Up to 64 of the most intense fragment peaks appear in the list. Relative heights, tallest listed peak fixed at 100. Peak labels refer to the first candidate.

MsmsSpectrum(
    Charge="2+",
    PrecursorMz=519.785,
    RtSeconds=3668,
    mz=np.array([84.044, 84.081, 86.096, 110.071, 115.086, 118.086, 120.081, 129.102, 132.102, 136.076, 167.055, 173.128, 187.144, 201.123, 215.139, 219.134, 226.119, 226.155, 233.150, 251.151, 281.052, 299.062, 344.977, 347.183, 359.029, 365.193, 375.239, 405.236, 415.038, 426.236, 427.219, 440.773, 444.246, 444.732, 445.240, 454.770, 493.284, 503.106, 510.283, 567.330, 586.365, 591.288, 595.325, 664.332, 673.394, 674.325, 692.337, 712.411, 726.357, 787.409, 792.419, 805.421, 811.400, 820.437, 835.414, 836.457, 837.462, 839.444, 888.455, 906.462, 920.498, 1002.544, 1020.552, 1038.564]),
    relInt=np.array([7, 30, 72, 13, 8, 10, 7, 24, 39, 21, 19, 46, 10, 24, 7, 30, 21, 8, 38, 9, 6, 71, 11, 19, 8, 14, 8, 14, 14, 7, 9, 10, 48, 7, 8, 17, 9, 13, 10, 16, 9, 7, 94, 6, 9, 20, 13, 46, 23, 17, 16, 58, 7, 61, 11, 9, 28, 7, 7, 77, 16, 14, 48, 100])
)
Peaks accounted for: 132.10 is y1 +L | 219.13 is y2 +S | 444.25 is y4 +PQ | 664.33 is y6 +GY | 811.40 is y7 +F | 375.24 is b3 +KVF | 595.33 is b5 +GY | 820.44 is b7 +PQ | 201.12 is y2-H2O | 426.24 is y4-H2O | 427.22 is y4-NH3 | 567.33 is a5 | 1038.56 is prec | 84.04 is Q-NH3 immonium | 84.08 is K-NH3 immonium | 86.10 is L/I immonium | 120.08 is F immonium | 136.08 is Y immonium
Best match: KVFGYPQSL (firm, 99%)
PTMs: none | Chemical formula: C50H75N11O13 | Calculated monoisotopic mass: 1037.5546 Da | Intensity explained: 40% | Bonds covered: 5 of 8 | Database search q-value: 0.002 | Protein's organism: Homo sapiens

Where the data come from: Taxonomy: Homo sapiens. Data were acquired on peptides that had not been treated with a protease. Recorded on Orbitrap Fusion.